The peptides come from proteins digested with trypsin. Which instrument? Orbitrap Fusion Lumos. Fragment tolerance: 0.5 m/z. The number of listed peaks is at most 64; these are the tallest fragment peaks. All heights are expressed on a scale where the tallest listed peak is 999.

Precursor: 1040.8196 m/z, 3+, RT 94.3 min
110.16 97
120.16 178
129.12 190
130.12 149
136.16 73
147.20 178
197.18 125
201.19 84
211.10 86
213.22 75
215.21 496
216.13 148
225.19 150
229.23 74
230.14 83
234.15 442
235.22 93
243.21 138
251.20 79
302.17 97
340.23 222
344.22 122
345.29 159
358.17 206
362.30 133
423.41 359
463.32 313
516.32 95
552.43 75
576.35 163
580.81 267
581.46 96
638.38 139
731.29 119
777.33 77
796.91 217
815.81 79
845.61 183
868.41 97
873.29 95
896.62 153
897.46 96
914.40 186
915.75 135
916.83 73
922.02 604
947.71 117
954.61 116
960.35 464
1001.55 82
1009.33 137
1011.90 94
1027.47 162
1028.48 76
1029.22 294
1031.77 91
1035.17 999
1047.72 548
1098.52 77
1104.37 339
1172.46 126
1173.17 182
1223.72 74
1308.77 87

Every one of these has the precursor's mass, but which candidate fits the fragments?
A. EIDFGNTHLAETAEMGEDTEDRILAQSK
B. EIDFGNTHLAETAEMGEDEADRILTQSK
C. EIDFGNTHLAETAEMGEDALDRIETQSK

The answer is B. Ion matches (b and y): 22 for A, 28 for B and 21 for C.

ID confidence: near certain, 99%
Fragment assignments: {"immonium H": 110.16, "immonium F": 120.16, "y1-H2O": 129.12, "y1": 147.20, "a2": 215.21, "b2-H2O": 225.19, "y2": 234.15, "b2": 243.21, "b3-H2O": 340.23, "y3-H2O": 344.22, "y6 2+ or y3-NH3": 345.29, "b3": 358.17, "y3": 362.30, "y7 2+": 423.41, "y4": 463.32, "y9 2+": 516.32, "y5": 576.35, "y10 2+": 580.81, "y11 2+": 638.38, "b7": 777.33, "y14 2+": 796.91, "y22 3+": 815.81, "y7": 845.61, "b8": 914.40, "y25 3+": 922.02, "y17 2+": 947.71, "y26 3+": 960.35, "y18 2+": 1011.90, "b9": 1027.47, "b9 isotope": 1028.48, "prec-H2O 3+": 1035.17, "y19 2+": 1047.72, "b10": 1098.52, "y20 2+": 1104.37, "y21 2+": 1172.46, "y24 2+": 1308.77}